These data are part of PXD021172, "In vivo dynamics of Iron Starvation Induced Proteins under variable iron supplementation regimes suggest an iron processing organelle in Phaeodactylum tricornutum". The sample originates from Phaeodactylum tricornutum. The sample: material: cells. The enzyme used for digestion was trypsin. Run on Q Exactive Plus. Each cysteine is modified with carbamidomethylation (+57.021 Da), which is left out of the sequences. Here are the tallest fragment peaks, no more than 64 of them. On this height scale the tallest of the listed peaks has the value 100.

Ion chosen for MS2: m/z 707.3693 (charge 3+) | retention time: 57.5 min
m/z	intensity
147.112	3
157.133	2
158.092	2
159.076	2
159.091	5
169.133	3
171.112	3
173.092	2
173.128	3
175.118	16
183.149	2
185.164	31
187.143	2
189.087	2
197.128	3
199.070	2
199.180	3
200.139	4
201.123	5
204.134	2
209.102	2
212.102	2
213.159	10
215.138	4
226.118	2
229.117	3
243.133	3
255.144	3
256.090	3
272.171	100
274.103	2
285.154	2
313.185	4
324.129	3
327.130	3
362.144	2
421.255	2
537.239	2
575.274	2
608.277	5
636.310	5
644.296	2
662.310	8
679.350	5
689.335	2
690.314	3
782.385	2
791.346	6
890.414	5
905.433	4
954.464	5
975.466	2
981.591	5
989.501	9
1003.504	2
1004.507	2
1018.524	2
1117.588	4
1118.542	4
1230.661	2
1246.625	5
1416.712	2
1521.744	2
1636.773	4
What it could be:
  LVDGTAFGIKDIVESSTDPR (confidence 99%)
Modified residues: none; Mass error: +3.0 ppm; Share of listed intensity explained: 67%; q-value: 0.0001; Taxon: Phaeodactylum tricornutum; Observed mass: 2119.086 Da; Residues whose order the peaks leave open: L1-V2, D3-F7, G8-I9, S16-D18
Peaks accounted for:
147.112	3	?
157.133	2	?
158.092	2	y1-NH3+
159.076	2	int. GT
159.091	5	?
169.133	3	?
171.112	3	int. GI
173.092	2	int. TA
173.128	3	?
175.118	16	y1+
183.149	2	?
185.164	31	a2+
187.143	2	?
189.087	2	int. ST
197.128	3	?
199.070	2	?
199.180	3	?
200.139	4	?
201.123	5	int. DI-CO
204.134	2	?
209.102	2	?
212.102	2	?
213.159	10	b2+
215.138	4	?
226.118	2	?
229.117	3	int. DI
243.133	3	?
255.144	3	y2-NH3+
256.090	3	int. DGT-H2O
272.171	100	y2+
274.103	2	int. DGT
285.154	2	?
313.185	4	?
324.129	3	?
327.130	3	?
362.144	2	?
421.255	2	?
537.239	2	?
575.274	2	y5+
608.277	5	?
636.310	5	?
644.296	2	y6-H2O+
662.310	8	y6+
679.350	5	?
689.335	2	?
690.314	3	?
782.385	2	?
791.346	6	y7+
890.414	5	y8+
905.433	4	?
954.464	5	y18++
975.466	2	?
981.591	5	?
989.501	9	?
1003.504	2	y9+
1004.507	2	y9+ isotope
1018.524	2	?
1117.588	4	b11+
1118.542	4	y10+
1230.661	2	b12+
1246.625	5	y11+
1416.712	2	y13+
1521.744	2	?
1636.773	4	?